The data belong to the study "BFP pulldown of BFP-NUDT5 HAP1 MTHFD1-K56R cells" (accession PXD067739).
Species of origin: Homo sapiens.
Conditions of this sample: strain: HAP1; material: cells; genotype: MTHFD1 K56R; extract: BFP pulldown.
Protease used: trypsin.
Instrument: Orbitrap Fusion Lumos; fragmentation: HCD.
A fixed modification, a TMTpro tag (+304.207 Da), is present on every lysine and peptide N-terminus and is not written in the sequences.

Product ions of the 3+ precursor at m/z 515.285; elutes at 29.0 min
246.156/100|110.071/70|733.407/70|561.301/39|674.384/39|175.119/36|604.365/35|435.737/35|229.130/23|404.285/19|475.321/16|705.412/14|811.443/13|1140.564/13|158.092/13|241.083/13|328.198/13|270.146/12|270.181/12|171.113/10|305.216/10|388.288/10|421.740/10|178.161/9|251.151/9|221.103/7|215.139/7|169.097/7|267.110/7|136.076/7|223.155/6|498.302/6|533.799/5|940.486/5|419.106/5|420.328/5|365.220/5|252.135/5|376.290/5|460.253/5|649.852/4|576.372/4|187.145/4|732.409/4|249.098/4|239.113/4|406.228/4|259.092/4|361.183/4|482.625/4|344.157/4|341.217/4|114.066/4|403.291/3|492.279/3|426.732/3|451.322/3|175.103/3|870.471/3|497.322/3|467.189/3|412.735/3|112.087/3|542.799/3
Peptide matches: {"VAEEHLTVDAR": 0.99}
Elemental formula: C60[13C]7H111N17[15N]2O22 | Calculated monoisotopic mass: 1542.8327 Da | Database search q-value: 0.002 | Protein: ADP-sugar pyrophosphatase (NUDT5, Q9UKK9) | Position in protein: 186-196 | Cleavage: one end was not made by the enzyme | Order not fixed by the main ion series: none
Peak annotations:
| m/z | ion |
|---|---|
| 110.07 | immonium H |
| 112.09 | immonium R-NH3 |
| 158.09 | y1-NH3 |
| 175.12 | y1 |
| 187.15 | int(LT-CO) |
| 215.14 | int(LT) |
| 223.16 | int(HL-CO) |
| 229.13 | y2-NH3 |
| 239.11 | int(EH-CO) |
| 241.08 | int(EE-H2O) |
| 246.16 | y2 |
| 249.10 | int(EH-H2O) |
| 251.15 | int(HL) |
| 259.09 | int(EE) |
| 267.11 | int(EH) |
| 305.22 | intact tag |
| 344.16 | y3-NH3 |
| 361.18 | y3 |
| 376.29 | a1 |
| 404.29 | b1 |
| 406.23 | y7++ |
| 426.73 | b5-H2O++ |
| 435.74 | b5++ |
| 460.25 | y4 |
| 467.19 | int(AEEH) |
| 475.32 | b2 |
| 492.28 | b6++ |
| 533.80 | b7-H2O++ |
| 542.80 | b7++ |
| 561.30 | y5 |
| 576.37 | a3 |
| 604.37 | b3 |
| 649.85 | b9++ |
| 674.38 | y6 |
| 705.41 | a4 |
| 733.41 | b4 |
| 811.44 | y7 |
| 870.47 | b5 |
| 940.49 | y8 |
| 1140.56 | y10 |